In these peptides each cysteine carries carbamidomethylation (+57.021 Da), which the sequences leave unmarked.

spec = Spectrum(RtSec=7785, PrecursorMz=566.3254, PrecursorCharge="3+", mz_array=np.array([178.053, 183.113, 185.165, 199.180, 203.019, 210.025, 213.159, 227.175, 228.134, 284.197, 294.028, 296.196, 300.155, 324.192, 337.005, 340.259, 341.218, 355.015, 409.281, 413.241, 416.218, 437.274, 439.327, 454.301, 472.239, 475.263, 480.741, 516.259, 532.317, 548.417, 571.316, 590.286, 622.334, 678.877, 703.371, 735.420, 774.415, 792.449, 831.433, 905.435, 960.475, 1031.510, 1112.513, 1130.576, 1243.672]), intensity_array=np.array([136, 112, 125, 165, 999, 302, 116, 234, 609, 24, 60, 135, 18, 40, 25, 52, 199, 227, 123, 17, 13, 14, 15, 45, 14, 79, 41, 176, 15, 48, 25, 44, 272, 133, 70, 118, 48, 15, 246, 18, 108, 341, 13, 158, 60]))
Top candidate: LNIIIVAEGAIDRDGK
Probability: 99%
Modifications: none
Monoisotopic mass: 1695.9519 Da
Error: +1.4 ppm
Bonds covered: 12 of 15
Precursor neutral mass: 1695.954 Da
Stretches of unproven order: R13-K16
Fragment ions:
* 228.134 = b2
* 1031.510 = y10
* 622.334 = y12^2
* 831.433 = y8
* 227.175 = internal II
* 341.218 = b3
* 516.259 = y10^2
* 199.180 = internal II-CO
* 1130.576 = y11
* 678.877 = y13^2
* 185.165 = internal IV-CO
* 735.420 = y14^2
* 213.159 = internal IV
* 960.475 = y9
* 475.263 = y4
* 703.371 = y6
* 1243.672 = y12
* 340.259 = internal III
* 774.415 = y7
* 454.301 = b4
* 590.286 = y5
* 480.741 = y9^2
* 324.192 = b3-NH3
* 284.197 = internal IVA
* 300.155 = internal VAE
* 413.241 = internal IVAE
* 792.449 = y15^2
* 439.327 = internal IIIV
* 437.274 = b4-NH3
* 416.218 = y8^2

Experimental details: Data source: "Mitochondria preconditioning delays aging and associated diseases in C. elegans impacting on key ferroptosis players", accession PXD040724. The sample is from Caenorhabditis elegans. The sample: material: whole worms; extract: tryptic digest of worm lysate. The protease here was trypsin. Instrument: Q Exactive.